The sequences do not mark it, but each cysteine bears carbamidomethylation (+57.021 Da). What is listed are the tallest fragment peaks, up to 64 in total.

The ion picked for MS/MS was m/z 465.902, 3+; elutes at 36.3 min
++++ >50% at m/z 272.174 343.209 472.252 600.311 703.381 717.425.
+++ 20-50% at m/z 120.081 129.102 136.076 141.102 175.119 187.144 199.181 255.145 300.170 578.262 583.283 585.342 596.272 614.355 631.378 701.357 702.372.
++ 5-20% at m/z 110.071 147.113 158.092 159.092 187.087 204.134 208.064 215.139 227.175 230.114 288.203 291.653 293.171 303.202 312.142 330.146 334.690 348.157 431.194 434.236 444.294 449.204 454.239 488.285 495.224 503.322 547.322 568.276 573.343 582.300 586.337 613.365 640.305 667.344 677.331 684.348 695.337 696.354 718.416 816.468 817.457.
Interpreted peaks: imm. F (120.081), imm. Y (136.076), y1-NH3 (158.092), y1 (175.119), TQ internal (230.114), y2-NH3 (255.145), y2 (272.174), y5-H2O 2+ (291.653), PSY-H2O internal (330.146), y3 (343.209), PSY internal (348.157), b4-H2O (431.194), b4 (449.204), y4-H2O (454.239), y4 (472.252), PSYF internal (495.224), a5 (568.276), b5-H2O (578.262), y5-H2O (582.300), y5-NH3 (583.283), b5 (596.272), y5 (600.311), a6 (667.344), b6-H2O (677.331), b6 (695.337), y6 (701.357)
Suggested sequence: TPSYFVTQEAPR
How sure: 99%
Mods: none
Share of listed intensity explained: 49%
Protein match: Heparan sulfate glucosamine 3-O-sulfotransferase 2 (HS3ST2, Q9Y278)
Location: 178-189
Observed mass: 1394.684 Da
Order not fixed by the main ion series: T1-Y4

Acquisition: Source organism: Homo sapiens. Enzyme used for proteolysis: trypsin. Peptides were fragmented with HCD.